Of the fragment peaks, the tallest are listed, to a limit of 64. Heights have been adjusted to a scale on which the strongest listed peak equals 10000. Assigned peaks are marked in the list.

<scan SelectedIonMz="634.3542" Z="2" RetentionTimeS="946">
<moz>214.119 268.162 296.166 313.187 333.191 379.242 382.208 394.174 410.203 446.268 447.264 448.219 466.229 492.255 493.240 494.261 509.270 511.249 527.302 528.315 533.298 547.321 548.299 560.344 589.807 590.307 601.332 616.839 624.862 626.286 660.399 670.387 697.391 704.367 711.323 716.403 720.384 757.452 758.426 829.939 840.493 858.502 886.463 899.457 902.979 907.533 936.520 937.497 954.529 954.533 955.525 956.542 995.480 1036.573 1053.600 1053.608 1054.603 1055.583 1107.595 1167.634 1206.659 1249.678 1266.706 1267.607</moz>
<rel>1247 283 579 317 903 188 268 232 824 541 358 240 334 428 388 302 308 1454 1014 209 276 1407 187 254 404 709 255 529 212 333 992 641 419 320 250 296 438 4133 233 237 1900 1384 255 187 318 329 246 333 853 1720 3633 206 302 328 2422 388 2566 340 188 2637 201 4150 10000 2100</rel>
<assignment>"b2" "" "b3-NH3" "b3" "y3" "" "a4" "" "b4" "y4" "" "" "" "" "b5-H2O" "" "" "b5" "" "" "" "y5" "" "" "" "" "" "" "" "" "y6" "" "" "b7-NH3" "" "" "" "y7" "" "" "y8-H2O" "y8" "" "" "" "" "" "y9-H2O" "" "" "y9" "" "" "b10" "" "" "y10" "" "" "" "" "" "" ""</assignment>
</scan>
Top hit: VNVN(-17.03)TPITITGR
Chance of being right: 0.90
PTMs: ammonia loss on N4
Theoretical neutral mass: 1266.6932 Da
Precursor mass error: +0.5 ppm
Bond coverage: 9 of 11
Source protein: Ribosome hibernation promoting factor (Amuc_0999, B2UQU2)
Species: Akkermansia muciniphila
Precursor neutral mass: 1266.694 Da

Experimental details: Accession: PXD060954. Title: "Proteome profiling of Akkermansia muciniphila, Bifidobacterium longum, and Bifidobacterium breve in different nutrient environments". This one is from Akkermansia muciniphila ATCC BAA-835. Cell pellets lysed in 8 M urea, reduced, FASP alkylation and trypsin digestion, C18 ZipTip desalting; nanoElute C18 (25 cm Aurora) separation on a timsTOF Pro in positive DDA-PASEF mode; spectral counting (NSAF) quantification. Sample conditions: strain: ATCC BAA-835; treatment: monoculture; medium: BHI base medium; material: cell pellet; time: 24 h. Digest: trypsin. What were the spectra measured on? timsTOF Pro.